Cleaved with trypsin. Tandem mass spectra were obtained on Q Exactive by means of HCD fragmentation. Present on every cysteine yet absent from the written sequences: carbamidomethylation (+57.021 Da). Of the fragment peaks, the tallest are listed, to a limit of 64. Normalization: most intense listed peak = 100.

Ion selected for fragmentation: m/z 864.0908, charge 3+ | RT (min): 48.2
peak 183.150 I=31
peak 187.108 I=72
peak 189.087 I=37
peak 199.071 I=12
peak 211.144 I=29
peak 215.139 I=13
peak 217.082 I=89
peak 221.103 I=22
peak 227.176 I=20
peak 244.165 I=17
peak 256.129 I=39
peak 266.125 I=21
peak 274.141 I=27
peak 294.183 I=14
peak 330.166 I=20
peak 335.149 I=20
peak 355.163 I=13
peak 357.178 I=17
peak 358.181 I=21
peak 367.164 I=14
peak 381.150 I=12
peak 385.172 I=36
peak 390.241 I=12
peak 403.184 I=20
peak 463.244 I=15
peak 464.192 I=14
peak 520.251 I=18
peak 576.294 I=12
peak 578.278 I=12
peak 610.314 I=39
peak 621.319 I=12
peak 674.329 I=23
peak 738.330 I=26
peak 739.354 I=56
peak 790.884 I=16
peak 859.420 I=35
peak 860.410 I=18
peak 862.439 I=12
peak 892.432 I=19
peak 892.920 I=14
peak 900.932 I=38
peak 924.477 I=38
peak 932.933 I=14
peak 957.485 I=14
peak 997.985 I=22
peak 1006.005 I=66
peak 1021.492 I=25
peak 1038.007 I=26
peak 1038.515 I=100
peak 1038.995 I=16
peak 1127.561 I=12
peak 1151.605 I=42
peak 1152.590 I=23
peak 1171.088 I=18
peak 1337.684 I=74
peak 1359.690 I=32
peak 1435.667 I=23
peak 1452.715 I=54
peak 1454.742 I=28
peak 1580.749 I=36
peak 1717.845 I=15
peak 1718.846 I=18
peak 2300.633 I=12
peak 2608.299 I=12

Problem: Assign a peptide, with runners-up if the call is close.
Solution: SVSELPIM[+15.9949]HQDWLNGKEFKCR
Estimated confidence: 0.99

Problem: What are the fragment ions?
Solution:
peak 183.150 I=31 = LP-CO internal
peak 187.108 I=72 = b2
peak 189.087 I=37 = SE-CO internal
peak 199.071 I=12 = SE-H2O internal
peak 211.144 I=29 = LP internal
peak 215.139 I=13 = ?
peak 217.082 I=89 = SE internal
peak 221.103 I=22 = ?
peak 227.176 I=20 = ?
peak 244.165 I=17 = ?
peak 256.129 I=39 = b3-H2O
peak 266.125 I=21 = HQ internal
peak 274.141 I=27 = b3
peak 294.183 I=14 = ?
peak 330.166 I=20 = SEL internal
peak 335.149 I=20 = y2
peak 355.163 I=13 = ?
peak 357.178 I=17 = ?
peak 358.181 I=21 = PIM[+15.9949] internal
peak 367.164 I=14 = ?
peak 381.150 I=12 = HQD internal
peak 385.172 I=36 = b4-H2O
peak 390.241 I=12 = ?
peak 403.184 I=20 = b4
peak 463.244 I=15 = y3
peak 464.192 I=14 = ?
peak 520.251 I=18 = ?
peak 576.294 I=12 = y9(2+)
peak 578.278 I=12 = ?
peak 610.314 I=39 = y4
peak 621.319 I=12 = ?
peak 674.329 I=23 = ?
peak 738.330 I=26 = PIM[+15.9949]HQD internal
peak 739.354 I=56 = y5
peak 790.884 I=16 = y12(2+)
peak 859.420 I=35 = y13(2+)
peak 860.410 I=18 = ?
peak 862.439 I=12 = ?
peak 892.432 I=19 = ?
peak 892.920 I=14 = ?
peak 900.932 I=38 = y14-CH4SO(2+)
peak 924.477 I=38 = y7
peak 932.933 I=14 = y14(2+)
peak 957.485 I=14 = ?
peak 997.985 I=22 = ?
peak 1006.005 I=66 = y16-CH4SO(2+)
peak 1021.492 I=25 = y8-NH3
peak 1038.007 I=26 = y16(2+)
peak 1038.515 I=100 = y8
peak 1038.995 I=16 = ?
peak 1127.561 I=12 = ?
peak 1151.605 I=42 = y9
peak 1152.590 I=23 = ?
peak 1171.088 I=18 = ?
peak 1337.684 I=74 = y10
peak 1359.690 I=32 = ?
peak 1435.667 I=23 = y11-NH3
peak 1452.715 I=54 = y11
peak 1454.742 I=28 = ?
peak 1580.749 I=36 = y12
peak 1717.845 I=15 = y13
peak 1718.846 I=18 = y13 iso1
peak 2300.633 I=12 = ?
peak 2608.299 I=12 = ?

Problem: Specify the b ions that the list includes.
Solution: b2, b3 and b4.

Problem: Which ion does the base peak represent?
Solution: The ion at m/z 1038.515 is y8, corresponding to the last 8 residues (NGKEFKCR), charge 1+.